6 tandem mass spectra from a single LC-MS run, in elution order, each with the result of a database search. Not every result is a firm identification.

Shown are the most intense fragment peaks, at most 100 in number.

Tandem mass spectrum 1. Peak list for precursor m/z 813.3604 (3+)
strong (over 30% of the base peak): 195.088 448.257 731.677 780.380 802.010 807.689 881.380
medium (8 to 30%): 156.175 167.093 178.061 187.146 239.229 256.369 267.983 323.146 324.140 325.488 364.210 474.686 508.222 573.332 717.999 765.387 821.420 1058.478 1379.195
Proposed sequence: GHQNAAVSENQNHDDGAASSPGFK
Chance of being right: 60%
Lower-ranked matches: anything else [40%]
Peak labels: {"b2+": 195.088, "y4+": 448.257, "prec-NH3+++": 807.689, "y21++": 1058.478, "y9+": 821.420, "b3+": 323.146, "a2+": 167.093, "b5+": 508.222}

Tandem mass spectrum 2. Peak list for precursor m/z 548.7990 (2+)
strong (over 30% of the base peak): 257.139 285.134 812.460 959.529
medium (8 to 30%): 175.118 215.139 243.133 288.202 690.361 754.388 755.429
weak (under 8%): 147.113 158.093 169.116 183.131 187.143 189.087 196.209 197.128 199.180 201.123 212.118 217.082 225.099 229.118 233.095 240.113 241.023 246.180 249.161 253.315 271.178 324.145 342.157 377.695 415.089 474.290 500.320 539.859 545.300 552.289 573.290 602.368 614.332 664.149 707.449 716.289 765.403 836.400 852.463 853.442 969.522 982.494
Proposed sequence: HFGPIQELR
Chance of being right: 99%
Molecular formula: C50H77N15O13
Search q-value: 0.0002
Peak labels: {"y7+": 812.460, "y8+": 959.529, "b2+": 285.134, "a2+": 257.139, "EL internal": 243.133, "EL-CO internal": 215.139, "y1+": 175.118, "y2+": 288.202, "b3-H2O+": 324.145, "y4+": 545.300, "y2-NH3+": 271.178, "b5+": 552.289, "b3+": 342.157, "y1-NH3+": 158.093}

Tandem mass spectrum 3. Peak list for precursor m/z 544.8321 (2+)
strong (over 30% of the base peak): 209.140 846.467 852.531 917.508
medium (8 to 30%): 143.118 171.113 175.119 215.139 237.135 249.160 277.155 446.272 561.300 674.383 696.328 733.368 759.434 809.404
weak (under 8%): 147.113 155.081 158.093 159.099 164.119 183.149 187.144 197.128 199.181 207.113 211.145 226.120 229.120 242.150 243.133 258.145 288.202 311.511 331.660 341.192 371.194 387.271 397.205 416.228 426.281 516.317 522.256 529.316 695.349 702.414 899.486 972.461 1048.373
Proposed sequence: HVPLILGSPR
Chance of being right: 90%
Molecular formula: C50H85N15O12
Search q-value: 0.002
Peak labels: {"y8+": 852.531, "a2+": 209.140, "b2+": 237.135, "y1+": 175.119, "y4+": 416.228, "y5+": 529.316, "y3-H2O+": 341.192, "LGS internal": 258.145, "y1-NH3+": 158.093}

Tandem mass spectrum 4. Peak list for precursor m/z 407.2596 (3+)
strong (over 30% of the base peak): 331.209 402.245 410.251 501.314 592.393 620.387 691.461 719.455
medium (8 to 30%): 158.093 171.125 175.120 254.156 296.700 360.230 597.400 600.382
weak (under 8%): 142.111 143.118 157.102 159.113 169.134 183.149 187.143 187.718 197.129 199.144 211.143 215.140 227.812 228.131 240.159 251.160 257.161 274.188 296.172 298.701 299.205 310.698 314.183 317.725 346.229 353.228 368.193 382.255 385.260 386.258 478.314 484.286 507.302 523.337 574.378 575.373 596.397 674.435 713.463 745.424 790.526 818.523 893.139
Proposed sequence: RPVGPLVVAGVR
Chance of being right: 99%
Molecular formula: C55H98N18O13
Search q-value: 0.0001
Peak labels: {"y4+": 402.245, "y5+": 501.314, "b6+": 620.387, "b7+": 719.455, "b4+": 410.251, "a6+": 592.393, "y3+": 331.209, "a7+": 691.461, "y6+": 600.382, "y1+": 175.120, "b5++": 254.156, "b7++": 360.230, "y1-NH3+": 158.093, "y3-NH3+": 314.183, "b8+": 818.523, "y7+": 713.463, "PV-CO internal": 169.134, "PL-CO internal": 183.149, "y5++": 251.160, "PV internal": 197.129, "b6++": 310.698, "y2-NH3+": 257.161, "b5+": 507.302, "y2+": 274.188, "a8+": 790.526, "y5-NH3+": 484.286, "VV internal": 199.144, "a4+": 382.255, "PL internal": 211.143, "b3+": 353.228}

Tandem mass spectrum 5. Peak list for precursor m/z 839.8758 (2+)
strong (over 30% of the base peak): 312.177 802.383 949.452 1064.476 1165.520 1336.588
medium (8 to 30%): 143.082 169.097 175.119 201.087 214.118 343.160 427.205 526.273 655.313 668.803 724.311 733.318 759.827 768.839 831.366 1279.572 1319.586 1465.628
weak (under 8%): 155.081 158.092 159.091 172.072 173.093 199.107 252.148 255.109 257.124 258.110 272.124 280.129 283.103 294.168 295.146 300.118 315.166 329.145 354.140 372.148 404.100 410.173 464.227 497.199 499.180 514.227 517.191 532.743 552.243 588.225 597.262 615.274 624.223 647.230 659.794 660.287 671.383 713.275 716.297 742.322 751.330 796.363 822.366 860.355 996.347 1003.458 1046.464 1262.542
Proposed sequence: AAAEGNTDFFEVDHR
Chance of being right: 99%
Molecular formula: C72H103N21O26
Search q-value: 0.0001
Peak labels: {"y2+": 312.177, "y11+": 1336.588, "y7+": 949.452, "y8+": 1064.476, "y9+": 1165.520, "y6+": 802.383, "y3+": 427.205, "y13++": 768.839, "b3+": 214.118, "y5+": 655.313, "b2+": 143.082, "y11++": 668.803, "y10+": 1279.572, "y4+": 526.273, "y1+": 175.119, "y12+": 1465.628, "AE internal": 201.087, "prec-NH3++": 831.366, "y12++": 733.318, "y12-H2O++": 724.311, "y13-H2O++": 759.827, "b4+": 343.160, "AEG internal": 258.110, "y11-NH3++": 660.287, "AAE internal": 272.124, "y10-NH3+": 1262.542, "y11-H2O++": 659.794, "b6-NH3+": 497.199, "AAEG internal": 329.145, "b8-NH3+": 713.275, "b7+": 615.274, "AEGN internal": 372.148, "b6+": 514.227, "y8-H2O+": 1046.464, "a4+": 315.166, "y2-H2O+": 294.168, "y3-NH3+": 410.173, "y8++": 532.743, "b7-H2O+": 597.262, "y1-NH3+": 158.092, "GN internal": 172.072, "y2-NH3+": 295.146, "AE-CO internal": 173.093}

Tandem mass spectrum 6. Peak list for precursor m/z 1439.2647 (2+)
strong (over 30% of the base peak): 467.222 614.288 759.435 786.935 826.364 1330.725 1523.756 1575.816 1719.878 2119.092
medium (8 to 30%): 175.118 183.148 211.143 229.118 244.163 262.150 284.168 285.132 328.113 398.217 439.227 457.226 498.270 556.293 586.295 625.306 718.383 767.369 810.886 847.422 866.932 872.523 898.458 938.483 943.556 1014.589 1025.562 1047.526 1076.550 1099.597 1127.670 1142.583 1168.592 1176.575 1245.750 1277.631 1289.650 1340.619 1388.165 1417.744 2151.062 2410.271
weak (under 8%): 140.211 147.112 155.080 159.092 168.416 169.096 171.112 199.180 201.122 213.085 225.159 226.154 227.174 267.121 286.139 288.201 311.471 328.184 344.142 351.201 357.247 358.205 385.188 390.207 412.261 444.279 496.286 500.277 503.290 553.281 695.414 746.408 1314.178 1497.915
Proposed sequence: TDLHFPDPDVTAAAVSILAALPAFSLPK
Chance of being right: 90%
Molecular formula: C134H209N31O39
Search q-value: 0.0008
Peak labels: {"b5+": 614.288, "y7+": 759.435, "b21+": 2119.092, "b4+": 467.222, "b7+": 826.364, "y2+": 244.163, "a5+": 586.295, "y10+": 1014.589, "b17-H2O++": 866.932, "y11+": 1127.670, "a4+": 439.227, "y9+": 943.556, "y8+": 872.523, "LHF internal": 398.217, "DPD internal": 328.113, "y4+": 444.279, "y1+": 147.112, "y3+": 357.247, "y2-H2O+": 226.154}

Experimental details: The sample under study is from Arabidopsis thaliana. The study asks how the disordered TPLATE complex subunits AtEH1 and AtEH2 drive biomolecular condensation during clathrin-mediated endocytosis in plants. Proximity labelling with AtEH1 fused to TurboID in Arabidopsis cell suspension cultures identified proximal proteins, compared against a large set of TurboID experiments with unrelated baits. Sample details: strain: PSB-D; material: cell suspension culture. Proteins were digested with trypsin. These spectra were measured on Q Exactive.